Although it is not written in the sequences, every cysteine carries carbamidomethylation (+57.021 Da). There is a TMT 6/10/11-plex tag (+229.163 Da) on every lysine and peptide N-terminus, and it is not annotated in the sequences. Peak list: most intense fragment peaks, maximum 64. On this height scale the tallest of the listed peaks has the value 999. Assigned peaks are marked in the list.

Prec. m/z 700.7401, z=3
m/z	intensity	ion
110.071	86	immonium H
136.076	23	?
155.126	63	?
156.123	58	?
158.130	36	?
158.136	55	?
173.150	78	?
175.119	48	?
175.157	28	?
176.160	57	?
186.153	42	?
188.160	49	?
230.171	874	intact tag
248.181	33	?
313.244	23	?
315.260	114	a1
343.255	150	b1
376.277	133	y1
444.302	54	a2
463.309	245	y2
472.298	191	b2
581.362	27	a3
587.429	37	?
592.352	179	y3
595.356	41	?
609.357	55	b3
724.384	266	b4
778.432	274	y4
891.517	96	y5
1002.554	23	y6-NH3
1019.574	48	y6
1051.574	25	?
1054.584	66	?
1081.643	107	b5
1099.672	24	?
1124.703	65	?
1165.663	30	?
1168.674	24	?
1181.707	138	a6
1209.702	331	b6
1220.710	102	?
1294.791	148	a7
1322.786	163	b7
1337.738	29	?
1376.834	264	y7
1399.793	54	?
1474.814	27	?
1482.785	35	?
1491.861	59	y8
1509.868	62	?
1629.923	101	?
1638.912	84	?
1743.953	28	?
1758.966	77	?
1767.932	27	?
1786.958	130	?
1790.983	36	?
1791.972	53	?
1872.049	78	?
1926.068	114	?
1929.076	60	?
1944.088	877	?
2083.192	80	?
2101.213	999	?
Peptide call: LEHDKQIWESK [99%]
Mods: only the fixed ones; Elemental formula: C87[13C]12H157N20[15N]3O26; Share of listed intensity explained: 50%; Bond coverage: 10 of 10; Source protein: Golgin subfamily B member 1 (GOLGB1, Q14789); Residues: 2257-2267; Taxon: Homo sapiens; Measured neutral mass: 2099.198 Da; Residues whose order the peaks leave open: none

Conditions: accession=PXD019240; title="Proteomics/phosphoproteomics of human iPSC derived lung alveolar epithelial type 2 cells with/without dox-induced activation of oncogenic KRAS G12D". Organism: Homo sapiens. Sample conditions: strain: iPSC line with NKX2-1 GFP and SFTPC tdTomato reporters; material: iPSC-derived alveolar epithelial type 2 cells; genotype: doxycycline-inducible KRAS G12D in AAVS1; extract: whole proteome; tmt mix: doxycycline vs vehicle. Protease for the digest: trypsin. Instrument for these spectra: Q Exactive HF-X. Fragment peaks have been charge-reduced to 1+ wherever their charge could be determined.